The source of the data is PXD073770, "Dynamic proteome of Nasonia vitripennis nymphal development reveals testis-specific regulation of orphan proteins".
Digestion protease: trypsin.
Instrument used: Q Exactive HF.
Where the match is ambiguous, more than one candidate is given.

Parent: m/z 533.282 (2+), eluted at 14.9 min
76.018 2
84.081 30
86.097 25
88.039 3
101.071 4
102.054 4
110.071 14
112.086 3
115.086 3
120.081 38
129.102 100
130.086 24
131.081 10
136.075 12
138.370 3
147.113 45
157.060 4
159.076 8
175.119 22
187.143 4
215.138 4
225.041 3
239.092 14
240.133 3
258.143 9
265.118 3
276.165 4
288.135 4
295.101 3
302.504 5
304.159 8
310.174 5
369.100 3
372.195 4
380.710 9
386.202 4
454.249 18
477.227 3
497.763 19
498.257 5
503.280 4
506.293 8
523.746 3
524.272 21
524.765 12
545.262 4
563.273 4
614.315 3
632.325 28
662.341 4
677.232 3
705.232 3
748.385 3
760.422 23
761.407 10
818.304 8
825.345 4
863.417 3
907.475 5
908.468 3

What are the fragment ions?
147.113: y1 +K, 503.280: y4 +VQE, 632.325: y5 +E, 760.422: y6 +K, 380.710: y6(2+), 907.475: y7 +F, 454.249: y7(2+), 497.763: y8(2+) +S, 159.076: b2 +AS, 563.273: b5 +FKE, 662.341: b6 +V, 129.102: y1-H2O, 130.086: y1-NH3, 258.143: y2-H2O, 386.202: y3-H2O, 614.315: y5-H2O, 372.195: y6-NH3(2+), 288.135: b3-H2O, 545.262: b5-H2O, 131.081: a2, 524.272: p-H2O(2+), 524.765: p-NH3(2+), 84.081: immonium K-NH3, 101.071: immonium Q, 102.054: immonium E, 120.081: immonium F

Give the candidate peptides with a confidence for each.
ASFKEVQEK, 0.99

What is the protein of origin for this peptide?
Paramyosin (A0A7M7HDN5), residues 501 to 509; it is shared, with other genes numbering 1.

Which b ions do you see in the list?
b2, b5 and b6.

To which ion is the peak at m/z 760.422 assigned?
The ion y6 gives the peak at m/z 760.422; it corresponds to the last 6 residues (KEVQEK), charge 1+.

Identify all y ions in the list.
y1, y4, y5, y6, y7 and y8.